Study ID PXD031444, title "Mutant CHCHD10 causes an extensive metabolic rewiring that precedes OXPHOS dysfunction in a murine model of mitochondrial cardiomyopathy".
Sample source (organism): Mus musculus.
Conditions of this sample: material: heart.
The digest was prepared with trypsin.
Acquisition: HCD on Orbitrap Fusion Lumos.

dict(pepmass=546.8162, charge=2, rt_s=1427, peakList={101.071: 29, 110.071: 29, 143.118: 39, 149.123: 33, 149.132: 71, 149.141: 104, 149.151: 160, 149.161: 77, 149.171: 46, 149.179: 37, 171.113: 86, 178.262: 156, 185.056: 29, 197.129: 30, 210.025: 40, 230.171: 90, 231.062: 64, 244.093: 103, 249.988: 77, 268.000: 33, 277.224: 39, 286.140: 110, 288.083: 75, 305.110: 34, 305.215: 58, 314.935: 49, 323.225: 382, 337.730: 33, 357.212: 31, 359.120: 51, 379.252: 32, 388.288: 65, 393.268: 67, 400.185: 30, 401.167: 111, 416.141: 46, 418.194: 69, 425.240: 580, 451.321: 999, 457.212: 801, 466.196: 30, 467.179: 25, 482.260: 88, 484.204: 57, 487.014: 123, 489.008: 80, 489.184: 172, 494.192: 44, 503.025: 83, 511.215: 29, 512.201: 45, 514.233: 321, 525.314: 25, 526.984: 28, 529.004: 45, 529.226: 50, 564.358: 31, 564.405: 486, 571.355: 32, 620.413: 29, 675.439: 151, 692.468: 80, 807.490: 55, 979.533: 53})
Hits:
  LGDDQLK(+304.21) - 0.98
Theoretical neutral mass: 1091.6147 Da
Precursor error: +2.9 ppm
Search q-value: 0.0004
Fragment assignments:
y1	451.321
y2	564.405
y3	692.468
y4	807.490
y6	979.533
b2	171.113
b3	286.140
b4	401.167
b5	529.226
y3-NH3	675.439
b5-H2O	511.215
b5-NH3	512.201
a2	143.118
internal GDD	288.083
internal DDQ	359.120
internal GDDQ	416.141
imm Q	101.071
intact tag	305.215